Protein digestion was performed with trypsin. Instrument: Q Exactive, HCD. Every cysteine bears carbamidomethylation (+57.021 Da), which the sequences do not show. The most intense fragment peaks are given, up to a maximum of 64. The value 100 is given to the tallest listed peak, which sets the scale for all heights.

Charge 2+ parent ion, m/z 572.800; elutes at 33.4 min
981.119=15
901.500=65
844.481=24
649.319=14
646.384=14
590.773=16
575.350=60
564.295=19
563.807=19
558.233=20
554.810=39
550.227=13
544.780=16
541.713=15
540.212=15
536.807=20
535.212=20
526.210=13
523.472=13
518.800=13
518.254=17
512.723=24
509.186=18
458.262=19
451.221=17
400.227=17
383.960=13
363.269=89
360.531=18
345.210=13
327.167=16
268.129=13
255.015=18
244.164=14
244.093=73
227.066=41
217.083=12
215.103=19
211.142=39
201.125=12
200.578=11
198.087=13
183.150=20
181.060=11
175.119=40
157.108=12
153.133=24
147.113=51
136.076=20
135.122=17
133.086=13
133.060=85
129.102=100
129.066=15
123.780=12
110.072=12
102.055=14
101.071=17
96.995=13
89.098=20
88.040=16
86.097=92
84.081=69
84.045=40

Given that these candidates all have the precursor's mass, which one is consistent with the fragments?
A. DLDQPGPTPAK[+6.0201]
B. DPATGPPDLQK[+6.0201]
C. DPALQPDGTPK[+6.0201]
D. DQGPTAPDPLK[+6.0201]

Candidate D, DQGPTAPDPLK[+6.0201].

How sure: 0.99
Annotated peaks: {"153.133": "y1", "363.269": "y3", "575.350": "y5", "646.384": "y6", "844.481": "y8", "901.500": "y9", "244.093": "b2", "135.122": "y1-18", "227.066": "b2-17", "88.040": "a1", "564.295": "prec-17(2+)", "327.167": "internal-GPTA", "84.045": "Imm-Q-17", "86.097": "Imm-L/I", "101.071": "Imm-Q"}